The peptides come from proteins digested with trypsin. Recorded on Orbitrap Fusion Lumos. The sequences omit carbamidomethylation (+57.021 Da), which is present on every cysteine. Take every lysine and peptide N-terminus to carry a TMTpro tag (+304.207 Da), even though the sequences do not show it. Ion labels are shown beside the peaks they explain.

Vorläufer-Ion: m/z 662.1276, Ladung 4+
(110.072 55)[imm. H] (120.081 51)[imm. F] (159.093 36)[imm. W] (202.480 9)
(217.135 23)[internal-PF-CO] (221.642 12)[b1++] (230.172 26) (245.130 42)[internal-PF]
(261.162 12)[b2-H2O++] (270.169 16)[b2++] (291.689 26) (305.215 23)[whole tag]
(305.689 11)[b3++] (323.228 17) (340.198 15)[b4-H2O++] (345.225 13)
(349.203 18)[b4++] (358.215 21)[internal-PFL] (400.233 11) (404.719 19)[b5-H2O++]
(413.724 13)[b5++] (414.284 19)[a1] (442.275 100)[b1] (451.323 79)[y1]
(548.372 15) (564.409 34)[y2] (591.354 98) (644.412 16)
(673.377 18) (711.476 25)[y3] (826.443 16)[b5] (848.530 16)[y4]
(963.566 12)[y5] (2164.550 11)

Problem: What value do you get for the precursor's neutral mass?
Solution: 2644.481 Da, where the mass equals 4 times (m/z − 1.00728).

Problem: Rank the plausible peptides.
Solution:
#1 HPASEWPFLIISDHFLK: very high, 99%

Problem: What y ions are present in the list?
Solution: y1, y2, y3, y4 and y5.

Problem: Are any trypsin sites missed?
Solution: None.

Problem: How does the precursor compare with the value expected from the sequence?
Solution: The deviation from the calculated m/z of 662.1238 is +5.7 ppm.